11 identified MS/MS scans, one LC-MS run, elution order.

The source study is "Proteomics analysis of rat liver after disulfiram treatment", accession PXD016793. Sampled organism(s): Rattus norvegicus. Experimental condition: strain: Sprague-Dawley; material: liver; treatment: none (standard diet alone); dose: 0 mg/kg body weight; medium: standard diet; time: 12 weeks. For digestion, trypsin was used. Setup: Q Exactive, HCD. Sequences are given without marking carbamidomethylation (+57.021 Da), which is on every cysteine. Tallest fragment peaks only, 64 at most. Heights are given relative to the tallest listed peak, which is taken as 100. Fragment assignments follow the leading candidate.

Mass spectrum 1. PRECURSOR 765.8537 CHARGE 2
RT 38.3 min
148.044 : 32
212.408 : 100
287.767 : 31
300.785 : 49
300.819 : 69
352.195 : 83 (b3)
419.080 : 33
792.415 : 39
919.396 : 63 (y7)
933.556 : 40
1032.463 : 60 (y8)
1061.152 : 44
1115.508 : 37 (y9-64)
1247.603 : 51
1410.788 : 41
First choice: TLHM[Oxidation]LHDEEYAR, highly likely
From protein: 60 kDa lysophospholipase (Aspg, O88202)
Species: Rattus norvegicus
Measured neutral mass: 1529.693 Da

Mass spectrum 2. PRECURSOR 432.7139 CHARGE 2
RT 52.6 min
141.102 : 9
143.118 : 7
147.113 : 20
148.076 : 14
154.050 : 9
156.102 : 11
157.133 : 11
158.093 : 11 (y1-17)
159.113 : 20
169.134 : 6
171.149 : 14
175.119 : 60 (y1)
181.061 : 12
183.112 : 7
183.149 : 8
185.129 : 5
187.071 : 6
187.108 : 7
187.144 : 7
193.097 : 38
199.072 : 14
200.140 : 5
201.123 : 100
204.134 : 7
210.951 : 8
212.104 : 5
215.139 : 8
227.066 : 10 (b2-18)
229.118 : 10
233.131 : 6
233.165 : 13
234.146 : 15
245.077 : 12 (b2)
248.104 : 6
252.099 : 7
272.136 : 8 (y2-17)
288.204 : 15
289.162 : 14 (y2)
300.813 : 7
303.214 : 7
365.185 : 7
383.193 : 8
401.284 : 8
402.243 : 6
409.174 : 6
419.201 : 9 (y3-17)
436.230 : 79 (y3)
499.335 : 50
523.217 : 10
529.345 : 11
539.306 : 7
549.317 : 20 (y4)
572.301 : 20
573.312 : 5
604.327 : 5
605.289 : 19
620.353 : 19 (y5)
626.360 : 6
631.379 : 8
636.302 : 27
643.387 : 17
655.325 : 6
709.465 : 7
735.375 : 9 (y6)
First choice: EDAIFNR, almost certain
Measured neutral mass: 863.413 Da

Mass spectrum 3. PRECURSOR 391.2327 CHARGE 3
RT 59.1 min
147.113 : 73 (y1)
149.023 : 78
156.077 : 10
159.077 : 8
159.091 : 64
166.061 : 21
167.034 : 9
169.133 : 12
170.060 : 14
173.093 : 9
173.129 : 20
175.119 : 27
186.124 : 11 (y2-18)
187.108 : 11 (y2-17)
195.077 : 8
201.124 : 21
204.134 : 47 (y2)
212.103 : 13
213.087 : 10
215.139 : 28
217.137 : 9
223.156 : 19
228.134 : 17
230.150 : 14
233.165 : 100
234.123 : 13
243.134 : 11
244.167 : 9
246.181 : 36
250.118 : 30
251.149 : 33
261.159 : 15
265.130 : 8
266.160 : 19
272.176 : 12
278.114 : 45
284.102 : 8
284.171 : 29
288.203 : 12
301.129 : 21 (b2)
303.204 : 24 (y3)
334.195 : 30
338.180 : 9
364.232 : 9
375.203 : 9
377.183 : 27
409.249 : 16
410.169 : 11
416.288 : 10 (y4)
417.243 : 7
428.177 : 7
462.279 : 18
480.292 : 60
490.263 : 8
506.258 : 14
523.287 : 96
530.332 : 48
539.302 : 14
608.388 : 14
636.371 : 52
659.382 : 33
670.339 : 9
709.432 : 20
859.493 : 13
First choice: YHLKDVIVGK, highly likely
Measured neutral mass: 1170.676 Da

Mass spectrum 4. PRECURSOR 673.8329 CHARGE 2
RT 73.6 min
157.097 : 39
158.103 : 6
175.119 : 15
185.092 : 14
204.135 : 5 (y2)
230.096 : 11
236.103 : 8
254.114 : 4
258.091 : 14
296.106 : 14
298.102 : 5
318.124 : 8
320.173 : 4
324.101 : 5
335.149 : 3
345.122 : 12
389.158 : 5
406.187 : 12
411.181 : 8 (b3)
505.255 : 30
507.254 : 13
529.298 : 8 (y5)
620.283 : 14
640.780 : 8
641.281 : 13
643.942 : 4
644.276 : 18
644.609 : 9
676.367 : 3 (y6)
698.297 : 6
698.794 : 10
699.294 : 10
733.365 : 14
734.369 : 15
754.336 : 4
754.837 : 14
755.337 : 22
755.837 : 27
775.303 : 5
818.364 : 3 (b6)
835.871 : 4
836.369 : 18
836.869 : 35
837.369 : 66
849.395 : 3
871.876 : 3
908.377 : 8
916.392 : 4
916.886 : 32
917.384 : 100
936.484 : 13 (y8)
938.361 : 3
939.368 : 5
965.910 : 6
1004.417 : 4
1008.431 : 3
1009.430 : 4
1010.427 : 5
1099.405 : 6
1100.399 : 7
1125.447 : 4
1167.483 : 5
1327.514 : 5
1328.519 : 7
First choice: LCHPYFPVEGK, highly likely
From protein: Bile acid-CoA:amino acid N-acyltransferase (Baat, Q63276)
Species: Rattus norvegicus
Measured neutral mass: 1345.651 Da
Looks chimeric with: SPCYIDRDCDLDVACR (3+, m/z 672.28): 175.119 y1 | 185.092 b2 | 335.149 y2 | 345.122 b3 | 406.187 y3 | 505.255 y4 | 620.283 y5 | 733.365 y6 | 1008.431 y8

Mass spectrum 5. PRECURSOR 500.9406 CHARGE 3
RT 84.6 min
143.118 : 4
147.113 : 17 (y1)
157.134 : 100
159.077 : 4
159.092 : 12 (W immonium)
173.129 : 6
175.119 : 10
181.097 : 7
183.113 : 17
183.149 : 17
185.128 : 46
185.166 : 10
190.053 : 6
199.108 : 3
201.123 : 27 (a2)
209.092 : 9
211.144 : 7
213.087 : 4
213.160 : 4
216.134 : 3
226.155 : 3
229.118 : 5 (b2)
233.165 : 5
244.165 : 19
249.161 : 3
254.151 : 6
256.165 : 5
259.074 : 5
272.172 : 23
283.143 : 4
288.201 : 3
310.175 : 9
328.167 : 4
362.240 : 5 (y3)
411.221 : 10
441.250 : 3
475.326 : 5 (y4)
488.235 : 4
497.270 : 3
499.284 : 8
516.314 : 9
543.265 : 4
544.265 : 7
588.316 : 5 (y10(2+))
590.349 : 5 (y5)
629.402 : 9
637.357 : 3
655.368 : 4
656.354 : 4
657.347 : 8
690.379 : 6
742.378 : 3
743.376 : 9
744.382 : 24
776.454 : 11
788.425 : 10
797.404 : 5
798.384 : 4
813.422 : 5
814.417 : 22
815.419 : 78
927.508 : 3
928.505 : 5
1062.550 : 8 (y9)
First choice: EVPLGTQWDISKK, highly likely
From protein: Acetyl-coenzyme A thioesterase (Acot12, Q99NB7)
Species: Rattus norvegicus
Measured neutral mass: 1499.800 Da

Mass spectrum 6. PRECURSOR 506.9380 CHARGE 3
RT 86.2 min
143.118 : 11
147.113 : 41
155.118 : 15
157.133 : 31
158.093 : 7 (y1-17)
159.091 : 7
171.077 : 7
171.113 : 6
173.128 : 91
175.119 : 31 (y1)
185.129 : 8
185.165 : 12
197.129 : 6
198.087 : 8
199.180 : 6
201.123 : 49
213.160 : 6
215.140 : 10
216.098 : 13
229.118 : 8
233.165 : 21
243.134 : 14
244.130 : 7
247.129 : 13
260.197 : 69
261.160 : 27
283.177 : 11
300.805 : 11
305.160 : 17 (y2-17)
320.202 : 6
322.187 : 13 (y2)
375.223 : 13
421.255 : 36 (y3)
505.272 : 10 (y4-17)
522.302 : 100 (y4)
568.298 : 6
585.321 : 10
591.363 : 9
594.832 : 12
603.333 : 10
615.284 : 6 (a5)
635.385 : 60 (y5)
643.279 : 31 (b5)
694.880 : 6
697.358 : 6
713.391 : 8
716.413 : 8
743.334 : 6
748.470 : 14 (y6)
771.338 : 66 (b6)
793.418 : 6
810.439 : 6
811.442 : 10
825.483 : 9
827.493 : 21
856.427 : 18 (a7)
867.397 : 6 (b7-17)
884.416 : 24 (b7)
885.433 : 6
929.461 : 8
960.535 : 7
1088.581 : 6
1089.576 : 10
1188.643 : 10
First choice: NNREEQIITVFR, almost certain
From protein: Endoribonuclease LACTB2 (Lactb2, Q561R9)
Species: Rattus norvegicus
Measured neutral mass: 1517.792 Da

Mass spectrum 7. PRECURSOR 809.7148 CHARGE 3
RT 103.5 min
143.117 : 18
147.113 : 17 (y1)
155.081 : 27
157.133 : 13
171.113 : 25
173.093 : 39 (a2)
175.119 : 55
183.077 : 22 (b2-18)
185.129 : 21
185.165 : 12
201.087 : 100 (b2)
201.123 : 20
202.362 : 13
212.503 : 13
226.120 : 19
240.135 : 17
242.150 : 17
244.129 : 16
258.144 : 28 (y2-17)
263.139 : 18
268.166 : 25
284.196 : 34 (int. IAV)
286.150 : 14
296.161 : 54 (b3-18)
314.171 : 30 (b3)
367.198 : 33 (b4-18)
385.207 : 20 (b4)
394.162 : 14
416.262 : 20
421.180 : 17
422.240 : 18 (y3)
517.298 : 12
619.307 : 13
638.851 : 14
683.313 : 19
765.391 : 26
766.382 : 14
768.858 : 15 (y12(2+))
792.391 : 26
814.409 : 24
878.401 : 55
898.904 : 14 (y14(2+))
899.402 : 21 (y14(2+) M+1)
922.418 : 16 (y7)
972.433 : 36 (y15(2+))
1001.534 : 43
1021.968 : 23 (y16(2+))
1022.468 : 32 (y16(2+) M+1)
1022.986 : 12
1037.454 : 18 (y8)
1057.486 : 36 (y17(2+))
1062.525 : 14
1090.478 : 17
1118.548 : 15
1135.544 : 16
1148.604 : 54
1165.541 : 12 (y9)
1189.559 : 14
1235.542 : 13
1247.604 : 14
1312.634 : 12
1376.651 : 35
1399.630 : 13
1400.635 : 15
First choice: EAIAVFMEHSFKDENQEFQK, almost certain
From protein: RCG28487 (Gbp7, A6HW64)
Species: Rattus norvegicus
Measured neutral mass: 2426.123 Da

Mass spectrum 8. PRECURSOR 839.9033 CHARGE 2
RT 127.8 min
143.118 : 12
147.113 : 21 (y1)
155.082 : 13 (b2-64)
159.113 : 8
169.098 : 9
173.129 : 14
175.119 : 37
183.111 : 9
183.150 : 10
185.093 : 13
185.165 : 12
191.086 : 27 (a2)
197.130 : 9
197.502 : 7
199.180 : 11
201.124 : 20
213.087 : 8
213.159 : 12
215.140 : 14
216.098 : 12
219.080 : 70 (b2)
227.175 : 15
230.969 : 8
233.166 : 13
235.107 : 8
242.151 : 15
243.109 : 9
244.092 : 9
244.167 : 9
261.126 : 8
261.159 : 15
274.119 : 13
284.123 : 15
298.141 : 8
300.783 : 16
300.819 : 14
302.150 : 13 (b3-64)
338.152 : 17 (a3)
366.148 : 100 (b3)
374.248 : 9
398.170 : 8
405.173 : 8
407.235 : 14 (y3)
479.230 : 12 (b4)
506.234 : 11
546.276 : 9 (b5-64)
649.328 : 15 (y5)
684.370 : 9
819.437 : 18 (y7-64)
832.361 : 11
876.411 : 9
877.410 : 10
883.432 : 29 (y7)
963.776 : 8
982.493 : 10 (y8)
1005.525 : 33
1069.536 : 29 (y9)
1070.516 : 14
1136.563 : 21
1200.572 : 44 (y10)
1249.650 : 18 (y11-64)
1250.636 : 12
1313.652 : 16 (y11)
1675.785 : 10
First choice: M[Oxidation]AFLMSVSFNQLM[Oxidation]K, almost certain
From protein: Glucokinase regulatory protein (Gckr, Q07071)
Species: Rattus norvegicus
Measured neutral mass: 1677.792 Da

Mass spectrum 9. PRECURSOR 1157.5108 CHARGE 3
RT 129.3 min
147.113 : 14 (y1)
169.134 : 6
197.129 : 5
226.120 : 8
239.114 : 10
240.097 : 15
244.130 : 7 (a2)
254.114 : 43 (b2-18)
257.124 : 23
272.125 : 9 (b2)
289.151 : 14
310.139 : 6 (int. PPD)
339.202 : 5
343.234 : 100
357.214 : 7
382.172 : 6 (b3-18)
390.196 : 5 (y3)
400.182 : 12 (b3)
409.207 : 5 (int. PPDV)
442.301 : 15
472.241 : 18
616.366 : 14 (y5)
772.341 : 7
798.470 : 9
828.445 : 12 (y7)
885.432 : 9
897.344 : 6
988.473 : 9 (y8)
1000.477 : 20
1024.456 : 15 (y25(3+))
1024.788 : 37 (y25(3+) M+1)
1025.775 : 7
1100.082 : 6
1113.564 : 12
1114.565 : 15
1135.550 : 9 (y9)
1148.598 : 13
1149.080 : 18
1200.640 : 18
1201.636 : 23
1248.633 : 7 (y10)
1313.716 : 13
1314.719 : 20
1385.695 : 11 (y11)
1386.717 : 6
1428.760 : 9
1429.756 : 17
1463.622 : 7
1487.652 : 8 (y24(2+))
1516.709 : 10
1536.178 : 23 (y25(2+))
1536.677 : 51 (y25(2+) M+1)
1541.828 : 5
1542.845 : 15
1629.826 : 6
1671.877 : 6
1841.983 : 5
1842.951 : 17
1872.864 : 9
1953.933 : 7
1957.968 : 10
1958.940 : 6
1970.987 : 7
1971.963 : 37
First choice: [Acetyl]-TQQPPDVEEDDCLSEYHHLFCPDLLQDK, highly likely
Measured neutral mass: 3469.511 Da
Looks chimeric with: DKLDGNELDLSLSDLNEVPVK (2+, m/z 1157.10): 343.234 y3 | 357.214 b3 | 442.301 y4 | 472.241 b4 | 798.470 y7 | 885.432 b8 | 1200.640 y11 | 1428.760 y13

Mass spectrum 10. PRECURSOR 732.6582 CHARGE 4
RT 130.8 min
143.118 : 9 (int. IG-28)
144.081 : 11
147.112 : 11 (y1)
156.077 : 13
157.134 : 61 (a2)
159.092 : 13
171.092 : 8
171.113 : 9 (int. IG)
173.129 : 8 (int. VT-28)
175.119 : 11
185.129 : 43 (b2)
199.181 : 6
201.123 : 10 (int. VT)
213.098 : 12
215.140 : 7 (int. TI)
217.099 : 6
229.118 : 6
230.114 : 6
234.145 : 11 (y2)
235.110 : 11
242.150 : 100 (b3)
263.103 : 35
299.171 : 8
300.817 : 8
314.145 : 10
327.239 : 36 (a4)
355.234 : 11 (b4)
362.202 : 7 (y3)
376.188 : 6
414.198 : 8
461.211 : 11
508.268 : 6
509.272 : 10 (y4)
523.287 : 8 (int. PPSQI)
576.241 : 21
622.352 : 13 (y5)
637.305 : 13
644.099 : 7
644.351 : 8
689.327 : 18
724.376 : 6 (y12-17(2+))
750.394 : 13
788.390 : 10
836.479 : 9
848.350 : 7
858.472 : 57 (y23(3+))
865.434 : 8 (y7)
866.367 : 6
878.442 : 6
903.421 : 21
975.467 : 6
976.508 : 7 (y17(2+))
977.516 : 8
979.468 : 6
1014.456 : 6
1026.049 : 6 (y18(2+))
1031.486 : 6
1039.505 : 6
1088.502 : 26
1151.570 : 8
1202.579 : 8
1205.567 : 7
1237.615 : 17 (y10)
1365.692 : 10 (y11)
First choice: AIGLPPSQIVTITATVKDEKENLFQSK, almost certain
Measured neutral mass: 2926.604 Da

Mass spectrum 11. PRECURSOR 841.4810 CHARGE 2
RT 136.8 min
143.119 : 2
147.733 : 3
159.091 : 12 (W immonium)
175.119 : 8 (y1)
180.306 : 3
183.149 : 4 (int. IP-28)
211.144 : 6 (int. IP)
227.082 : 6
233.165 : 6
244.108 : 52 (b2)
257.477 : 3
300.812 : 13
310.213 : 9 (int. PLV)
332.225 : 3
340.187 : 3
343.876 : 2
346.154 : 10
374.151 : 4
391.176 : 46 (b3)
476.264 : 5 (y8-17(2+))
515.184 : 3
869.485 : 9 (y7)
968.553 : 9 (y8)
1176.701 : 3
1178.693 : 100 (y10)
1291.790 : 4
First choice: WGFIPLVIYLGFTR, highly likely
From protein: Mitochondrial import receptor subunit TOM7 homolog (Tomm7, D3ZMR1)
Species: Rattus norvegicus
Measured neutral mass: 1680.947 Da